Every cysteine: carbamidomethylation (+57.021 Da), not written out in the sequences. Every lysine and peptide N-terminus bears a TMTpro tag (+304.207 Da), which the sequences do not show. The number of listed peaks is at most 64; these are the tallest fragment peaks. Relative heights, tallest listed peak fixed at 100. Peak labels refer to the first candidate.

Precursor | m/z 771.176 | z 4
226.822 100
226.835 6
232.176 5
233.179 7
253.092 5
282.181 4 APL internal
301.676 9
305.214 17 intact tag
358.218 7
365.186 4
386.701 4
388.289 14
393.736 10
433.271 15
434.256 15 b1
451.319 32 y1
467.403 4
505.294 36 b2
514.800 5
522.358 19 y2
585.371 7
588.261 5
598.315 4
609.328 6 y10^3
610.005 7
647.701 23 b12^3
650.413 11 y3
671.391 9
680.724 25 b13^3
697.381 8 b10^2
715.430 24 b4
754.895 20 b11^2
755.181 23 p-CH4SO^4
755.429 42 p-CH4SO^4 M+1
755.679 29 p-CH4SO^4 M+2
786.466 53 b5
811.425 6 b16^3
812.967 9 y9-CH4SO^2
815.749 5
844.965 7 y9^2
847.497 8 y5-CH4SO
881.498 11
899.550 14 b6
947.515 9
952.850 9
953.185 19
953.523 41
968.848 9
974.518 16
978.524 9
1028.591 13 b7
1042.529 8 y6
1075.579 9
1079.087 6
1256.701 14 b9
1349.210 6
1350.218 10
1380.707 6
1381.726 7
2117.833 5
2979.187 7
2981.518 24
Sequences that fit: {"EAPLAIELDHDKVMNM(+15.99)QAK": "more likely than not, 70%", "EAPLAIELDHDKVM(+15.99)NMQAK": "less likely, 30%"}
Too few site-determining ions to place the modification firmly.

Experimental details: Protease used: trypsin. These spectra were measured on Orbitrap Fusion Lumos.